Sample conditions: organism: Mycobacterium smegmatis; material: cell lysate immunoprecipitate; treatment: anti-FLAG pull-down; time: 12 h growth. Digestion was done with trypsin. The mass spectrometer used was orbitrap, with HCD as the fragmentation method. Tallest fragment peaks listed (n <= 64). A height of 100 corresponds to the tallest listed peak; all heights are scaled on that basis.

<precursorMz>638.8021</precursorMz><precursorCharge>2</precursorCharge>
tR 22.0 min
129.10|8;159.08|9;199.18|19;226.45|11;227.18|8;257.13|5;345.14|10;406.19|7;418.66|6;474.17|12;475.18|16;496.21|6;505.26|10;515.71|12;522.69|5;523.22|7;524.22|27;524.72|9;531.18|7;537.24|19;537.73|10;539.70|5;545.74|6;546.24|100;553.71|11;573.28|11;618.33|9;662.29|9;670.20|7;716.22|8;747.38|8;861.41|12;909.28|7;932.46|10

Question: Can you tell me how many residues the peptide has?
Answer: 12 residues in total.

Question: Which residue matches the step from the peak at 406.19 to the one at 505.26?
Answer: The gap is 99.07, which matches valine (V), residue mass 99.07.

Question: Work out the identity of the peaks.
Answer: 406.19 [y3], 505.26 [y4], 618.33 [y5], 747.38 [y6], 861.41 [y7], 932.46 [y8], 159.08 [b2], 345.14 [b4]

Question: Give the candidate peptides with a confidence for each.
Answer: TGADANEIVQCR (confident)